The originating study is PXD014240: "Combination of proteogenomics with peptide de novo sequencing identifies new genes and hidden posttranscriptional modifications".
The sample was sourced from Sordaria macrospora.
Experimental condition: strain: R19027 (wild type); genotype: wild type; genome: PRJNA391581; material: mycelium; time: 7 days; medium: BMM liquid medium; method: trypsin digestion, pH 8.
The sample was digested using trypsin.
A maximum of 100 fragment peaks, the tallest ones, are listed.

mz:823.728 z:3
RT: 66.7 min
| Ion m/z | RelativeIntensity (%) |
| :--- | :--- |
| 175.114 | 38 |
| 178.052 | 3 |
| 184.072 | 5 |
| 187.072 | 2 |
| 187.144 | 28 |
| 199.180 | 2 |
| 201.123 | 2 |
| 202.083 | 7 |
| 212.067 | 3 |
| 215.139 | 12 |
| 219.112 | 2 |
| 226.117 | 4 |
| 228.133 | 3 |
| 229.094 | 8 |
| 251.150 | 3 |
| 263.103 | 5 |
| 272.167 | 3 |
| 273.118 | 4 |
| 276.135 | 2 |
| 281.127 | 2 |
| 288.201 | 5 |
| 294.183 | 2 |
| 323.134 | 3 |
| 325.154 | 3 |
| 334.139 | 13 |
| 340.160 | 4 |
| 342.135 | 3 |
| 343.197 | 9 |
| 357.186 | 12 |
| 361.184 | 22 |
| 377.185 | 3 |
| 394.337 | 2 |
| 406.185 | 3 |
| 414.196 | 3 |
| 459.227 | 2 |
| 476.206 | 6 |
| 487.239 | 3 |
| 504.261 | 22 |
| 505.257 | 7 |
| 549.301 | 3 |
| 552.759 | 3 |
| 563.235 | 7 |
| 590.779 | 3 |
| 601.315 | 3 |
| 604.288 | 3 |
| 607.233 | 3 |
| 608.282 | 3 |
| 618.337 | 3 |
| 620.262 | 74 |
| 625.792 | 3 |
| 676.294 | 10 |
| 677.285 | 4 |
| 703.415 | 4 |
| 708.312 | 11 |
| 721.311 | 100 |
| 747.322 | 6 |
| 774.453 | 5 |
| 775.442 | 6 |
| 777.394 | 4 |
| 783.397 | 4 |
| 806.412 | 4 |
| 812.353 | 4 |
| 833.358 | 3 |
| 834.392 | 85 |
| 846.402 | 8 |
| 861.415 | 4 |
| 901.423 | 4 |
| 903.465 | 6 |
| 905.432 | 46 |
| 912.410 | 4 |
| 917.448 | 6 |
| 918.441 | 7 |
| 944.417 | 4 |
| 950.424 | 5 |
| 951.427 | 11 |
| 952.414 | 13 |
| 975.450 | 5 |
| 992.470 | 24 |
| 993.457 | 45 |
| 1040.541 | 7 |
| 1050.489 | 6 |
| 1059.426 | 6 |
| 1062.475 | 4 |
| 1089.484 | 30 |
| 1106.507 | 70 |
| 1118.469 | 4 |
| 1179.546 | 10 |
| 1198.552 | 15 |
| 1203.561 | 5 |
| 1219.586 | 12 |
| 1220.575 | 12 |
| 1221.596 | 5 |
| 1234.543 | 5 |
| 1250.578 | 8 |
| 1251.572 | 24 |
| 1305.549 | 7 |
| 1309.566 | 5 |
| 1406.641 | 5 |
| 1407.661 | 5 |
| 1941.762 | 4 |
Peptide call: NNKFPSSAAFDAINSALTGSDADR
Match confidence: high, 99%
Close rivals: -
Calculated monoisotopic mass: 2468.1568 Da
Explained intensity: 63%
Backbone bonds with an ion: 17 of 23
From protein: SCP2 domain-containing protein (SMACR_06565, A0A8S8ZZZ9)
Organism: Sordaria macrospora
Stretches of unproven order: S6-A8, F10-D11, A22-R24
Peak labels:
361.184,y3
476.206,y4
563.235,y5
620.262,y6
721.311,y7
834.392,y8
905.432,y9
992.470,y10
1106.507,y11
1219.586,y12
229.094,b2
357.186,b3
504.261,b4
601.315,b5
846.402,b8
917.448,b9
459.227,b9^2
1179.546,b11
1250.578,b12
625.792,b12^2
273.118,y2-NH3
975.450,y10-NH3
1089.484,y11-NH3
212.067,b2-NH3
340.160,b3-NH3
487.239,b4-NH3
184.072,internal-NS-H2O
187.072,internal-DA
187.144,internal-LT-CO
202.083,internal-NS
215.139,internal-LT
219.112,internal-AF
228.133,internal-IN
263.103,internal-FD
334.139,internal-AFD
343.197,internal-ALTG
377.185,internal-SAAF
414.196,internal-DAIN